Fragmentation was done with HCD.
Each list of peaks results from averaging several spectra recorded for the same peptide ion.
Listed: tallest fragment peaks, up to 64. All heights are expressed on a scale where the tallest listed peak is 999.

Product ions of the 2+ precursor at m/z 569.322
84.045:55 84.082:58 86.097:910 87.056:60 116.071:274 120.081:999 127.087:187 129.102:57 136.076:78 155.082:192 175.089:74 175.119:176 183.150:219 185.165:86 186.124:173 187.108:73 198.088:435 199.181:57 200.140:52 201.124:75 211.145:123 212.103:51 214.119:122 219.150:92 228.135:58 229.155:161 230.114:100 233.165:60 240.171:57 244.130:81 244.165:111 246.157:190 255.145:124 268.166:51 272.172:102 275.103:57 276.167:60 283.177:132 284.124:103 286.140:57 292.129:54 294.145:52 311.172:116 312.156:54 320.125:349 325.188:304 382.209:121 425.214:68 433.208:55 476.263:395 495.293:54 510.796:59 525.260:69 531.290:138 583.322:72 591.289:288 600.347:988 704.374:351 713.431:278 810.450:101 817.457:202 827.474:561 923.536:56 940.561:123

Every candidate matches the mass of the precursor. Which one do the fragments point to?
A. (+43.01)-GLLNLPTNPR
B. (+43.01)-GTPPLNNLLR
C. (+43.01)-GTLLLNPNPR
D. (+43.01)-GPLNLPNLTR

Answer: D
Compare the matched b and y ions: 3 for A, 1 for B, 2 for C and 9 for D.

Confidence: secure
Identified fragments: 175.119 y1, 276.167 y2, 600.347 y5, 713.431 y6, 827.474 y7, 940.561 y8, 198.088 b2, 311.172 b3, 425.214 b4, 583.322 y5-17, 810.450 y7-17, 923.536 y8-17, 510.796 y9-17(2+), 283.177 a3, 325.188 PLN internal, 86.097 L/I immonium, 87.056 N immonium